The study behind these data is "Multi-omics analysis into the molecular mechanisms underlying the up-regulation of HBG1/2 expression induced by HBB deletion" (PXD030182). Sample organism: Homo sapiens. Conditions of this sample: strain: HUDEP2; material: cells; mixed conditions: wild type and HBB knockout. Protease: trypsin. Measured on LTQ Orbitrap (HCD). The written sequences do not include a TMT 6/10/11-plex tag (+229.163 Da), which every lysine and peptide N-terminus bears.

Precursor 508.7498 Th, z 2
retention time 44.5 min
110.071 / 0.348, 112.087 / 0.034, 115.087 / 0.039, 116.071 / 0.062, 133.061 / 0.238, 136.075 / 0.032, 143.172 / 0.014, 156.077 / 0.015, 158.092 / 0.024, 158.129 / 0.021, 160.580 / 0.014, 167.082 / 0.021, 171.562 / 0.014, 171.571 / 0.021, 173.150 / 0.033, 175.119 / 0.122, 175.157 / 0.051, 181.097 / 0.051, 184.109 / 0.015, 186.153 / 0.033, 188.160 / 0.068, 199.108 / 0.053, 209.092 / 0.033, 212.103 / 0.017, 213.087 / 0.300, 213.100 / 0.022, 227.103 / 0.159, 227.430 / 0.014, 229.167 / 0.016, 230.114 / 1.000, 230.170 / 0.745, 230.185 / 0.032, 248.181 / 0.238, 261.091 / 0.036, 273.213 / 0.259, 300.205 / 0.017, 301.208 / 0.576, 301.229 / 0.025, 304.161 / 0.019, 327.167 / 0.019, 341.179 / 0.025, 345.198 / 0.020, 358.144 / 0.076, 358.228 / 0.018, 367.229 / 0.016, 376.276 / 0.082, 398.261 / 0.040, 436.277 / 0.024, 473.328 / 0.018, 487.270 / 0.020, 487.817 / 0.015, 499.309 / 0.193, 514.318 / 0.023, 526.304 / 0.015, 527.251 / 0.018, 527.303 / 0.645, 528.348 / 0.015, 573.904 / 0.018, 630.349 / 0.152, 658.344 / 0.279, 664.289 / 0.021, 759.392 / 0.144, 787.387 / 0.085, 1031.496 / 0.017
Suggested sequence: APEMEPN
ID confidence: high
Calculated mass: 1015.4847 Da | Matched intensity: 74% | Cleavages seen: 6 of 6 | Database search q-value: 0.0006 | Protein match: Bcl-2-binding component 3, isoforms 1/2 (BBC3, Q9BXH1) | Species: Homo sapiens | Order not fixed by the main ion series: none
What each peak is: 133.061 (y1); 199.108 (PE-CO internal); 209.092 (PE-H2O internal); 212.103 (y2-H2O); 213.087 (y2-NH3); 227.103 (PE internal); 230.114 (y2); 230.170 (whole tag); 261.091 (EM internal); 273.213 (a1); 301.208 (b1); 358.144 (PEM internal); 398.261 (b2); 499.309 (a3); 527.303 (b3); 630.349 (a4); 658.344 (b4); 759.392 (a5); 787.387 (b5)